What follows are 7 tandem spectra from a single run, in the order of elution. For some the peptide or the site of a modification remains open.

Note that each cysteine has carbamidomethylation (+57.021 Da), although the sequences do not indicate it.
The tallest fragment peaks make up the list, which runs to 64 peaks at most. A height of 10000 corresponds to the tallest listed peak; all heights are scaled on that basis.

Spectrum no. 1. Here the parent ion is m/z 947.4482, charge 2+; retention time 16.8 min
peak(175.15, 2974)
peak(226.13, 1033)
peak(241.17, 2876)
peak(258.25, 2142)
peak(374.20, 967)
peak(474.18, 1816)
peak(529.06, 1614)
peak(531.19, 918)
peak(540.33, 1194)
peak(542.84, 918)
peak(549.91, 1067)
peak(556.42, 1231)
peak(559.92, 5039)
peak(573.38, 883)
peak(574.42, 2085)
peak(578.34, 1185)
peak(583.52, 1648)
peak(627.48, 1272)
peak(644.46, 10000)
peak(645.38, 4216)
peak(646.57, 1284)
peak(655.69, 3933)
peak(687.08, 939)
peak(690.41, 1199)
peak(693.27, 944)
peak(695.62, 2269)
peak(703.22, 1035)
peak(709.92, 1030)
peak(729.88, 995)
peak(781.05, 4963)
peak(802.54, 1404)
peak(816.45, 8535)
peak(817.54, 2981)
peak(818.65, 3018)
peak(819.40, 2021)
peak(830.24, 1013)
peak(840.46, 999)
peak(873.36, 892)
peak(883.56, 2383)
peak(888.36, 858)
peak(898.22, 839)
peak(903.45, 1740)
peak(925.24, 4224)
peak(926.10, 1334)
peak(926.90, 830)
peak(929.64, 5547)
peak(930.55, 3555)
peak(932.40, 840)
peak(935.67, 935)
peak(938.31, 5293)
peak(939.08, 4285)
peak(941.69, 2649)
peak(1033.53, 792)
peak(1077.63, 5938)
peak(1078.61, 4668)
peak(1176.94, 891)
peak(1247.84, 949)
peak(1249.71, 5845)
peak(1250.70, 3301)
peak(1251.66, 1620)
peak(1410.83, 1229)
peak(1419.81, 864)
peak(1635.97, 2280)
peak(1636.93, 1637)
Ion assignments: 175.15 -> y1 +R, 644.46 -> y6, 816.45 -> y8 +GD, 1410.83 -> y13, 1635.97 -> y15 +PQ, 818.65 -> y15++, 258.25 -> b2 +TR, 1077.63 -> b9, 1249.71 -> b11 +GD, 1419.81 -> b13 +GL, 627.48 -> y6-NH3, 241.17 -> b2-NH3, 938.31 -> p-H2O++, 645.38 -> y6 13C, 817.54 -> y8 13C, 1078.61 -> b9 13C, 1250.70 -> b11 13C, 1636.93 -> y15 13C
Candidate sequences:
* TRPQYSQTDGDGLQGNR with an M+1 precursor (prob. 99%)
PTMs: none | Elemental formula: C76H121N27O30 | Calculated mass: 1891.8773 Da | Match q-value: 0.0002

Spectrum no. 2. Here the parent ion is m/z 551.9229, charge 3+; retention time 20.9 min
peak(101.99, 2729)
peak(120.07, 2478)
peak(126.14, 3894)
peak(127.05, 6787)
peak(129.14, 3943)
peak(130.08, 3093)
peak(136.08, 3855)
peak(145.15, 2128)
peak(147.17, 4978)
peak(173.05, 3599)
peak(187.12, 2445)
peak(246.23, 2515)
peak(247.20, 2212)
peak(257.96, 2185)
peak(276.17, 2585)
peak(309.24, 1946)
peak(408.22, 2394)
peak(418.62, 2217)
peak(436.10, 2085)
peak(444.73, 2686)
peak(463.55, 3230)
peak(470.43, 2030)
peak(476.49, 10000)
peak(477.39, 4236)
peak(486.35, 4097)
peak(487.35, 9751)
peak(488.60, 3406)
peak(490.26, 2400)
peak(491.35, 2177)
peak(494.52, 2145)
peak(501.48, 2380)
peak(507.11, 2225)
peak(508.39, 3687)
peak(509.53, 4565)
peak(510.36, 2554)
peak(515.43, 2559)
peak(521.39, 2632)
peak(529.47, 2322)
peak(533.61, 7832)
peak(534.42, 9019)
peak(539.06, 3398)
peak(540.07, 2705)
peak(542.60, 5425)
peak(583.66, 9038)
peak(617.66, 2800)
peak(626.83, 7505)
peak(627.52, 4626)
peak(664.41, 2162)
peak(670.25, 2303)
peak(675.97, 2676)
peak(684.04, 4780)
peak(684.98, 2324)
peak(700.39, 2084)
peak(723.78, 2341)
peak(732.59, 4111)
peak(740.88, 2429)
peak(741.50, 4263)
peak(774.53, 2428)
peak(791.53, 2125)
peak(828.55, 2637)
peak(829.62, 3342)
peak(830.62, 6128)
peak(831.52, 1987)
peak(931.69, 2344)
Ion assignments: 147.17 -> y1 +K, 276.17 -> y2 +E, 476.49 -> y8++, 533.61 -> y9++ +D, 583.66 -> y10++ +V, 626.83 -> y11++ +S, 684.04 -> y12++ +N, 740.88 -> y13++ +N, 494.52 -> y13+++, 173.05 -> b2 +GD, 487.35 -> b9++, 129.14 -> y1-H2O, 145.15 -> a2, 418.62 -> y11+++ or y7++, 136.08 -> imm Y
Candidate sequences:
* GDNNSVDDRGLYAEK with an M+1 precursor (prob. 99%)
PTMs: none | Elemental formula: C67H105N21O28 | Calculated mass: 1651.7438 Da | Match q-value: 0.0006

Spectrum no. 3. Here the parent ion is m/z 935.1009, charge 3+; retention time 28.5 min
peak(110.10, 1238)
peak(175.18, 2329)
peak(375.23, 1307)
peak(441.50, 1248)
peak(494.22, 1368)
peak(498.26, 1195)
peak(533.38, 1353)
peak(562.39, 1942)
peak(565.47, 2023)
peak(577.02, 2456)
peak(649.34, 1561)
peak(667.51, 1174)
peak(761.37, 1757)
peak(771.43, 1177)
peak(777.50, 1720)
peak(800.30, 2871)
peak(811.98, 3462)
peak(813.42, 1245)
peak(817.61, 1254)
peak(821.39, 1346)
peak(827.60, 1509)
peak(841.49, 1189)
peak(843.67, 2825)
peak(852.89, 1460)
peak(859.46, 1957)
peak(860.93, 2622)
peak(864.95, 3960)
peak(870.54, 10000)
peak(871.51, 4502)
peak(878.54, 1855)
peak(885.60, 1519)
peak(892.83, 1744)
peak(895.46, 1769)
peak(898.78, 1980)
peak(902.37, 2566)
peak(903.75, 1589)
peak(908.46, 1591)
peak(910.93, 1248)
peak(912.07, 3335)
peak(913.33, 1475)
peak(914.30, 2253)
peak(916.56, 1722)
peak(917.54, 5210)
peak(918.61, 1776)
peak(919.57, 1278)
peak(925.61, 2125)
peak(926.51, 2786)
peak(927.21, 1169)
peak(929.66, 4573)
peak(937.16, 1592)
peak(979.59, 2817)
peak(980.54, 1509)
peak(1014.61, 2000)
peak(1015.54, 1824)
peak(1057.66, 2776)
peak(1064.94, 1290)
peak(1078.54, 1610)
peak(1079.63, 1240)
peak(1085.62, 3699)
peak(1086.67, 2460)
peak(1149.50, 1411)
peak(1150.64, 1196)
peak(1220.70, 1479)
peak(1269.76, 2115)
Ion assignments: 175.18 -> y1 +R, 562.39 -> y6, 649.34 -> y7 +S, 777.50 -> y8 +Q, 878.54 -> y9 +T, 979.59 -> y10 +T, 1078.54 -> y11 +V, 1220.70 -> y13 +AA, 859.46 -> y18++, 771.43 -> b6, 1014.61 -> b9 +SGV, 1085.62 -> b10 +A, 1269.76 -> b12 +PS, 827.60 -> b16++, 912.07 -> b18++ +AV, 841.49 -> b7-NH3, 903.75 -> b18-H2O++, 1057.66 -> a10, 980.54 -> y10 13C, 1079.63 -> y11 13C, 1086.67 -> b10 13C
Candidate sequences:
* RNQQEDSGVAPSPSEAAVTTQSGGEGSR with an M+1 precursor (prob. 90%)
PTMs: none | Elemental formula: C110H180N38O48 | Calculated mass: 2801.2812 Da | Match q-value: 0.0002

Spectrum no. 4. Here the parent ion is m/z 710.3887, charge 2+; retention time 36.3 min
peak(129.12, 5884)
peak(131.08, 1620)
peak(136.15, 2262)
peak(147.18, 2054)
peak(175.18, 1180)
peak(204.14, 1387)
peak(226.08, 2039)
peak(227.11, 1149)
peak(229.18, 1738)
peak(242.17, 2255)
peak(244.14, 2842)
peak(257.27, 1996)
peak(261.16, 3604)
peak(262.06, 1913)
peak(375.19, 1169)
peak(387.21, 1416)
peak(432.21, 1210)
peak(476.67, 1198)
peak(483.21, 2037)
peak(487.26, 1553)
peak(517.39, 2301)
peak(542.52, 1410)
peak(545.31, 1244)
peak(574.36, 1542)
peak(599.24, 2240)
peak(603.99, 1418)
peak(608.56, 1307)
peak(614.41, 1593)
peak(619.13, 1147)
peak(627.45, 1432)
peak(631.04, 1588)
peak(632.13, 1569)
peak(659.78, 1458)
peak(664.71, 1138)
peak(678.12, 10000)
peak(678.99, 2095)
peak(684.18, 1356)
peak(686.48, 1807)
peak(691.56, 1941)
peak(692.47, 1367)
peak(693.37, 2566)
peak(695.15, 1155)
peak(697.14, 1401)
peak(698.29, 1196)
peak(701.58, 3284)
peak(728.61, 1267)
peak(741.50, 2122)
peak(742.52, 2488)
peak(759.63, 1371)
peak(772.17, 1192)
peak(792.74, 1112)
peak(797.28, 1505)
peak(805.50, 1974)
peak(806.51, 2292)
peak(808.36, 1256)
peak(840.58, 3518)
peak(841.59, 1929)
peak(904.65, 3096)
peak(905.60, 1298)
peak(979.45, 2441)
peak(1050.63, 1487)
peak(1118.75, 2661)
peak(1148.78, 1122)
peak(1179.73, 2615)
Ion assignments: 147.18 -> y1 +K, 204.14 -> y2 +G, 261.16 -> y3 +G, 691.56 -> y7, 805.50 -> y8 +N, 904.65 -> y9 +V, 574.36 -> y11++ +DK, 631.04 -> y12++ +I, 387.21 -> b4, 614.41 -> b6 +KV, 728.61 -> b7 +N, 129.12 -> y1-H2O, 131.08 -> a2, 244.14 -> a3 or y3-NH3, 487.26 -> y5 or a5, 905.60 -> y9 13C
Candidate sequences:
* SAIDKVNGM[Oxidation]LIGGK with an M+1 precursor (prob. 99%)
PTMs: oxidation on M9 | Elemental formula: C60H107N17O20S | Calculated mass: 1417.7599 Da | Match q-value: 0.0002

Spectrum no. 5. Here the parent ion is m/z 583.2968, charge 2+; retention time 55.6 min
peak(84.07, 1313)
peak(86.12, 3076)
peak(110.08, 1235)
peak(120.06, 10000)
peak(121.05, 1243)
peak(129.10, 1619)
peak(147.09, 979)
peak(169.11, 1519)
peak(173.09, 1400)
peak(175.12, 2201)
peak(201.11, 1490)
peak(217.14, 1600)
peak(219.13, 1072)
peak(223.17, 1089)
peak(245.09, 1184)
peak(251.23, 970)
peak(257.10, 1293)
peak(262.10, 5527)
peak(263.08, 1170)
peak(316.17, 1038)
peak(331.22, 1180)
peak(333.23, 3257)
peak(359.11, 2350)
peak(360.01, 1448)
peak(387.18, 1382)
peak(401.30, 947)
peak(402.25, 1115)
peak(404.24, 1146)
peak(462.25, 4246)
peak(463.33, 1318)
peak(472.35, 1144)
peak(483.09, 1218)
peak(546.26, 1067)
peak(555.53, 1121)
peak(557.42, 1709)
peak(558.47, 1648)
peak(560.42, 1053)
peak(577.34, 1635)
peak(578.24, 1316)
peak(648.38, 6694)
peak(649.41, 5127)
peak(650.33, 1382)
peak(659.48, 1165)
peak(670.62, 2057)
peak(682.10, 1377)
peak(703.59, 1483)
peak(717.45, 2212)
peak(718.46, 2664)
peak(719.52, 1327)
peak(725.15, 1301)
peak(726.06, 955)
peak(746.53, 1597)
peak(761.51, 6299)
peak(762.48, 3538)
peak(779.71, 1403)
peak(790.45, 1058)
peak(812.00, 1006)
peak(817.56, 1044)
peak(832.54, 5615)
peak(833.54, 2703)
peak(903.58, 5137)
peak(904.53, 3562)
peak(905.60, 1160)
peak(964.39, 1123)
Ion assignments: 175.12 -> y1 +R, 331.22 -> y3 +GV, 462.25 -> y4 +M, 577.34 -> y5 +D, 648.38 -> y6 +A, 761.51 -> y7 +L, 832.54 -> y8 +A, 903.58 -> y9 +A, 262.10 -> b2 +FN, 333.23 -> b3 +A, 404.24 -> b4 +A, 245.09 -> b2-NH3, 316.17 -> b3-NH3, 387.18 -> b4-NH3, 86.12 -> imm L/I, 463.33 -> y4 13C, 762.48 -> y7 13C, 833.54 -> y8 13C, 904.53 -> y9 13C
Candidate sequences:
* FNAALADMGVR with an M+1 precursor (prob. 99%)
PTMs: none | Elemental formula: C50H81N15O15S | Calculated mass: 1163.5757 Da | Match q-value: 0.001

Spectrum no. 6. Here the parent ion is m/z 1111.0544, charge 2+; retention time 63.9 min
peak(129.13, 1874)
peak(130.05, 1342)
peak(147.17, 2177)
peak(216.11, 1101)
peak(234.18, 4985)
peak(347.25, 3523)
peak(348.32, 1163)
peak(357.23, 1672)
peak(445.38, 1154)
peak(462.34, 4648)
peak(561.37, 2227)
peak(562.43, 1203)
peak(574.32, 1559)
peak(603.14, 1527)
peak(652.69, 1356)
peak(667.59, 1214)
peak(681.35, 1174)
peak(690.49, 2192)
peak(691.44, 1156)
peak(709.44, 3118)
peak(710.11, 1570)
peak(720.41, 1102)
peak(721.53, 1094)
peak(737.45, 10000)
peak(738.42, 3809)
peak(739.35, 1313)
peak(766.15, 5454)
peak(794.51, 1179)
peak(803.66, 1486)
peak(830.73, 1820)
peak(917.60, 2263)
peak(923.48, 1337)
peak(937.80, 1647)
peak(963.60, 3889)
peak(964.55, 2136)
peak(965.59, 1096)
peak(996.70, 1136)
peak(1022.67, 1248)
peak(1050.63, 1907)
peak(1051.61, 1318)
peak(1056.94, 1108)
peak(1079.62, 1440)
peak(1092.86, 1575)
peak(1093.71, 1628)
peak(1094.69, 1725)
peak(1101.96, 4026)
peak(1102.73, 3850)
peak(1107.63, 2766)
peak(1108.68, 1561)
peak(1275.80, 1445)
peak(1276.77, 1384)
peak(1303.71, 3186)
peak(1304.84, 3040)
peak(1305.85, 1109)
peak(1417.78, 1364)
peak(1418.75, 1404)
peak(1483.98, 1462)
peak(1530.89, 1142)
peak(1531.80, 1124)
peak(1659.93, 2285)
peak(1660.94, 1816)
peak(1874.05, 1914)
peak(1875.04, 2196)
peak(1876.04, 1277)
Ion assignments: 147.17 -> y1 +K, 234.18 -> y2 +S, 347.25 -> y3 +L, 462.34 -> y4 +D, 561.37 -> y5 +V, 690.49 -> y6 +E, 803.66 -> y7 +L, 917.60 -> y8 +N, 1483.98 -> y14, 357.23 -> b3 +RVT, 574.32 -> b5 +CG, 737.45 -> b6 +Y, 963.60 -> b8 +PE, 1050.63 -> b9 +S, 1107.63 -> b10 +G, 1303.71 -> b12 +PV, 1417.78 -> b13 +N, 1530.89 -> b14 +L, 766.15 -> b14++, 1659.93 -> b15 +E, 830.73 -> b15++, 1874.05 -> b17 +VD, 445.38 -> y4-NH3, 720.41 -> b6-NH3, 1022.67 -> a9, 1079.62 -> a10, 129.13 -> a1 or y1-H2O, 709.44 -> a6 or b13++, 1101.96 -> p-H2O++, 691.44 -> y6 13C, 738.42 -> b6 13C, 964.55 -> b8 13C, 1051.61 -> b9 13C, 1108.68 -> b10 13C, 1304.84 -> b12 13C, 1418.75 -> b13 13C, 1531.80 -> b14 13C, 1660.94 -> b15 13C, 1875.04 -> b17 13C
Candidate sequences:
* RVTCGYPESGPVNLEVDLSK with an M+1 precursor (prob. 99%)
PTMs: only the fixed ones | Elemental formula: C95H154N26O33S | Calculated mass: 2219.0892 Da | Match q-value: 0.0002

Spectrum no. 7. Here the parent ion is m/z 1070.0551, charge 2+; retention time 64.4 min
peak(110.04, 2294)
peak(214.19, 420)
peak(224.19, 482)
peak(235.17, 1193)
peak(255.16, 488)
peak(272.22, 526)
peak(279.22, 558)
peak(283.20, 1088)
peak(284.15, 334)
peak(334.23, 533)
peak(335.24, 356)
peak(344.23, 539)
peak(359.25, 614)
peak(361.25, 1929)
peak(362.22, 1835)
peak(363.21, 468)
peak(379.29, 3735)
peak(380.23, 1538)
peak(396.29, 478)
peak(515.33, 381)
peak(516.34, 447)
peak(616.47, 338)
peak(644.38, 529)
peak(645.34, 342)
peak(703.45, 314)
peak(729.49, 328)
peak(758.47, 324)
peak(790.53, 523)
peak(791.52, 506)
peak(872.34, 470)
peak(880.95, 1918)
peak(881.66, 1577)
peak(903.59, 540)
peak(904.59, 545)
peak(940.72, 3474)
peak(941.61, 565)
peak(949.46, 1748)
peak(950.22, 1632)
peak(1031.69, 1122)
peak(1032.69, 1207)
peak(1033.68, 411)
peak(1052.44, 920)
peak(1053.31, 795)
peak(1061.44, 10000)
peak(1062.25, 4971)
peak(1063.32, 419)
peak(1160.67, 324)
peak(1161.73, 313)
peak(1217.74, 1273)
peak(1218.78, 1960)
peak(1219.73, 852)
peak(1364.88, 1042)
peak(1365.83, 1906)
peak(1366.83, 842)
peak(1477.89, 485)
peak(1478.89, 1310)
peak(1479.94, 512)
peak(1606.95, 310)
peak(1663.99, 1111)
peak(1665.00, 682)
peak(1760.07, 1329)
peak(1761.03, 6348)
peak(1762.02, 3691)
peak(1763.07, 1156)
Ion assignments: 272.22 -> y2 +PR, 359.25 -> y3 +S, 616.47 -> y6 +SAV, 703.45 -> y7 +S, 790.53 -> y8 +S, 903.59 -> y9 +L, 1031.69 -> y11 +GA, 1160.67 -> y12 +E, 1217.74 -> y13 +G, 1364.88 -> y14 +F, 1477.89 -> y15 +L, 1606.95 -> y16 +Q[Deamidated], 1663.99 -> y17 +G, 1761.03 -> y18 +P, 880.95 -> y18++, 949.46 -> y19++ +H, 379.29 -> b3 +QIH, 255.16 -> y2-NH3, 940.72 -> y19-H2O++, 224.19 -> b2-H2O, 361.25 -> b3-H2O, 515.33 -> b5-H2O, 516.34 -> b5-NH3, 644.38 -> b6-H2O, 758.47 -> b7-NH3, 904.59 -> b8-H2O, 1218.78 -> b12-H2O, 214.19 -> a2, 1061.44 -> p-H2O++, 110.04 -> imm H, 1762.02 -> y18 13C
Candidate sequences:
* QIHPGQ[Deamidated]LFGEGALSSSAVSPR (prob. 75%)
* QIHPGQLFGEGALSSSAVSPR with an M+1 precursor (prob. 10%)

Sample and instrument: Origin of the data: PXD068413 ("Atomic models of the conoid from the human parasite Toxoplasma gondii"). Species: Toxoplasma gondii. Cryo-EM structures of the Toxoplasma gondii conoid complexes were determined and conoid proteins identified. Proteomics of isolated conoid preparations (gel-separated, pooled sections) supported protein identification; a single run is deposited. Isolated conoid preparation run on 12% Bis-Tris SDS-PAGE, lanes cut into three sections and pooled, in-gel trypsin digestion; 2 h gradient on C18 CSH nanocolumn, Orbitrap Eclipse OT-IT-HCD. The digest was prepared with trypsin. The spectra were recorded on Orbitrap Eclipse. Fragment m/z values are accurate only to about 0.5.